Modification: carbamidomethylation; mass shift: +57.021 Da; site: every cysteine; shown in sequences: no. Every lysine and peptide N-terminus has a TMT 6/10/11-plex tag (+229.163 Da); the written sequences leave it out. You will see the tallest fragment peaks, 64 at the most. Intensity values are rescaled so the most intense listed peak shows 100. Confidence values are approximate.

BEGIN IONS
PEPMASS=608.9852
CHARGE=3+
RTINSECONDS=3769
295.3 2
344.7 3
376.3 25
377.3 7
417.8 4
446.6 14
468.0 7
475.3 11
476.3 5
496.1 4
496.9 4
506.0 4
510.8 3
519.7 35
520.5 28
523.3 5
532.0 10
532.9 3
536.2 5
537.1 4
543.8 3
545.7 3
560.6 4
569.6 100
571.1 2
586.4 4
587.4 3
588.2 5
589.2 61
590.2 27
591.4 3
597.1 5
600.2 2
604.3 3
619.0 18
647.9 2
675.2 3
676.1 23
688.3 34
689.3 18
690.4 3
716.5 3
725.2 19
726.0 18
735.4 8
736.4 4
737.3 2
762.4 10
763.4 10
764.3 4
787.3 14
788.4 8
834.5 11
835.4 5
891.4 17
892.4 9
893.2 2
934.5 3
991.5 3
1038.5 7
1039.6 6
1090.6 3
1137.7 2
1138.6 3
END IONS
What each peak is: b(9)²⁺ at 569.6, y(5) at 589.2, b(8)²⁺ at 519.7, y(6) at 688.3, y(5) isotope at 590.2, y(14)²⁺ or b(12)²⁺ at 725.2, b(10)²⁺ at 619.0, y(6) isotope at 689.3, b(7) at 891.4, b(7)²⁺ at 446.6, y(7) at 787.3, b(6) at 834.5, b(7) isotope at 892.4, y(7) isotope at 788.4, b(5) at 735.4, b(8) at 1038.5, b(8) isotope at 1039.6, b(6) isotope at 835.4, y(9)²⁺ at 496.1, b(5) isotope at 736.4, y(9) at 991.5, y(10) at 1090.6, y(10)²⁺ at 545.7, y(8) at 934.5, b(9) at 1137.7
What it could be:
* FTEAGVGFVVPDDSR: high
Modified residues: only the fixed ones; Share of listed intensity explained: 64%; Backbone bonds with an ion: 6 of 14; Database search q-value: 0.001; Precursor neutral mass: 1823.934 Da; Cleavage: one end was not made by the enzyme; Residues whose order the peaks leave open: F1-G5, P11-R15

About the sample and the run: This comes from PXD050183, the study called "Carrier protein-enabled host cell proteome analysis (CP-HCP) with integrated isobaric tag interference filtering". Sampled organism(s): Escherichia coli. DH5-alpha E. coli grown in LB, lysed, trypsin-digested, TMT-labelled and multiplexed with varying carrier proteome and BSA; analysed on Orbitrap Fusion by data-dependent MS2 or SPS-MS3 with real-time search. Experimental condition: strain: DH5-alpha; material: cell lysate digest; medium: LB broth. For digestion, trypsin was used. Measured on Orbitrap Fusion (CID). Expect fragment mass errors of up to 0.5 m/z.